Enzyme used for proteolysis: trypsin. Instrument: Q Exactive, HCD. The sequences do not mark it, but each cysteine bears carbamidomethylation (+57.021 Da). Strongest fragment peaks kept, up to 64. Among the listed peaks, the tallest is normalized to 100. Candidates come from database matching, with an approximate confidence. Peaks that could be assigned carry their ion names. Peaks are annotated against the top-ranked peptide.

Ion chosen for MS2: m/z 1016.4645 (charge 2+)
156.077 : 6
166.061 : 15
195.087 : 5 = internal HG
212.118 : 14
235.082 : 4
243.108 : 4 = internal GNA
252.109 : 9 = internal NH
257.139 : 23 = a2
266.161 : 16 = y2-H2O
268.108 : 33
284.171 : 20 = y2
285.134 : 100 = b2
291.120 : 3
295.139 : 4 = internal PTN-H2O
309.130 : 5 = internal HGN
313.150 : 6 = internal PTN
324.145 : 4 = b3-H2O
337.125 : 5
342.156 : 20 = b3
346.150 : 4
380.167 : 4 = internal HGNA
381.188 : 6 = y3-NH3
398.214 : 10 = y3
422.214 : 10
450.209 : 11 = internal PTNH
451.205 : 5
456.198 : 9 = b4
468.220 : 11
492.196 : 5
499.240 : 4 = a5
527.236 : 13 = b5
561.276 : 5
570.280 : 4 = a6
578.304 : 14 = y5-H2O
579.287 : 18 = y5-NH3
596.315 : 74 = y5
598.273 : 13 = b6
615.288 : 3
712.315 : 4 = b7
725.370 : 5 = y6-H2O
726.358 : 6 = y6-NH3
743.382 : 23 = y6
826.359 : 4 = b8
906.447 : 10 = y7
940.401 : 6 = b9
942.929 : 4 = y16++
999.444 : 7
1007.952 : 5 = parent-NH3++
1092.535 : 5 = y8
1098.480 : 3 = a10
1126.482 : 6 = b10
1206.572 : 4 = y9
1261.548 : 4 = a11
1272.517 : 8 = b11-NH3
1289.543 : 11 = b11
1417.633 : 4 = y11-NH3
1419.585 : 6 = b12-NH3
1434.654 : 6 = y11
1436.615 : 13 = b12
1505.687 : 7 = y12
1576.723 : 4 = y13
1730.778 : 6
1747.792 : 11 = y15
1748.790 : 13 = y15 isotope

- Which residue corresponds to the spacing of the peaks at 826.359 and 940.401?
  It works out to 114.042, which fits asparagine (N) (residue mass 114.043).

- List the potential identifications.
  FHGNAANNNWYFPTNHK - 99%

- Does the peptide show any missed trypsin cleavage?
  Missed sites: 0.